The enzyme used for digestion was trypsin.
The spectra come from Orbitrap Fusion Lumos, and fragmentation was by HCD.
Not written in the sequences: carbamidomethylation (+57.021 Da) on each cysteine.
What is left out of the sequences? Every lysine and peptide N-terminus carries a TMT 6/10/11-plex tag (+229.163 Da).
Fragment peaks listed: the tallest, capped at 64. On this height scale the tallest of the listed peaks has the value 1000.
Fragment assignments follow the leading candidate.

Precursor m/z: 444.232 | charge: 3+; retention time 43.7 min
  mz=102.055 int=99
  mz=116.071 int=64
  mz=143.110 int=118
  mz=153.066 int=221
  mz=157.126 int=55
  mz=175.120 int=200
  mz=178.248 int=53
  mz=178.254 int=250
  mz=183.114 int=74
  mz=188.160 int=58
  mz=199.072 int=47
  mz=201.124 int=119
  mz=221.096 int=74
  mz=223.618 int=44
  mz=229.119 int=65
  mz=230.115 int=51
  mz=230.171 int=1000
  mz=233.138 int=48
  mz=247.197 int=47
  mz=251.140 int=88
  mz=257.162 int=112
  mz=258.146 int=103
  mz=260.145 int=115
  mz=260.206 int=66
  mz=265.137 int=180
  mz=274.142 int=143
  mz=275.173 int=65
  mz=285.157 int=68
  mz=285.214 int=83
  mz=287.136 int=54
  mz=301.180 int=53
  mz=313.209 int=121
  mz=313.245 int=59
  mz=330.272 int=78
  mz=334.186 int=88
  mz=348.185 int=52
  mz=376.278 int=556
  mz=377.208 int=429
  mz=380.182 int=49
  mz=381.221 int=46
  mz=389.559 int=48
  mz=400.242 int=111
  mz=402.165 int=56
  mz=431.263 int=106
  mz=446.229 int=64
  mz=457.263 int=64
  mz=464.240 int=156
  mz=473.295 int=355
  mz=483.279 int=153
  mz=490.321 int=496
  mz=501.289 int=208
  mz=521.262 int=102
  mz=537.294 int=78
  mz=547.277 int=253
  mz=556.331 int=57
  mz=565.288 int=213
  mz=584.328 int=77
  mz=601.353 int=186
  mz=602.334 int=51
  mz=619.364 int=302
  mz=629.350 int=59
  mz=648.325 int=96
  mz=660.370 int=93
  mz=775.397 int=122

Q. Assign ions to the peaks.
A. 376.278 = y1 +K, 490.321 = y2 +N, 619.364 = y3 +E, 377.208 = b1 +M(ox), 464.240 = b2 +S, 565.288 = b3 +T, 473.295 = y2-17, 601.353 = y3-18, 602.334 = y3-17, 301.180 = y3-18(2+), 400.242 = b2-64, 446.229 = b2-18, 501.289 = b3-64, 547.277 = b3-18, 648.325 = b4-64, 537.294 = a3, 102.055 = imm E, 230.171 = tag ion

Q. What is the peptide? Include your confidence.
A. M(ox)STM(ox)ENK
Confidence: high
Next best: nothing close